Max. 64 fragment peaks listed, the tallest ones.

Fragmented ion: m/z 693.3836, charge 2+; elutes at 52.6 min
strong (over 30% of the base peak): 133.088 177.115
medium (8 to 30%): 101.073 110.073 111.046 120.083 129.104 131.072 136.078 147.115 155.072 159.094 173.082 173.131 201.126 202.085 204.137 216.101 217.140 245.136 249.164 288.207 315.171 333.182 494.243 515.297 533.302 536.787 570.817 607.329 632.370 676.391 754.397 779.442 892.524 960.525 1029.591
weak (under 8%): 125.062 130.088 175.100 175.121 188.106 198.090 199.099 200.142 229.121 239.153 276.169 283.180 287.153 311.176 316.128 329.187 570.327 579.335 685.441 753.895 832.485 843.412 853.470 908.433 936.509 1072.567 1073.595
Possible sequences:
- DIQHLFVTVEGK: almost certain
PTMs: none
Calculated monoisotopic mass: 1384.7351 Da
Precursor mass error: +12.7 ppm
Matched intensity: 39%
Measured neutral mass: 1384.753 Da
Peak identities: y(1) (147.115), y(2) (204.137), y(3) (333.182), y(5) (533.302), y(6) (632.370), y(7) (779.442), y(8) (892.524), y(9) (1029.591), y(9)++ (515.297), b(2) (229.121), b(4) (494.243), b(5) (607.329), b(6) (754.397), b(7) (853.470), y(1)-H2O (129.104), y(1)-NH3 (130.088), y(3)-H2O (315.171), y(10)-H2O++ (570.327), y(10)-NH3++ (570.817), b(8)-H2O (936.509), a(2) (201.126), a(3) (329.187), a(5) (579.335), Imm-Q (101.073), Imm-H (110.073), Imm-F (120.083)

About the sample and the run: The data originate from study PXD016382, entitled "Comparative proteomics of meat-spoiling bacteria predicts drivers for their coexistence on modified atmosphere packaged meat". Conditions of this sample: material: bacterial cells; medium: meat simulation medium; time: exponential growth phase. Peptides were produced with trypsin as the protease. Fragmentation by HCD; spectra measured on Q Exactive HF-X.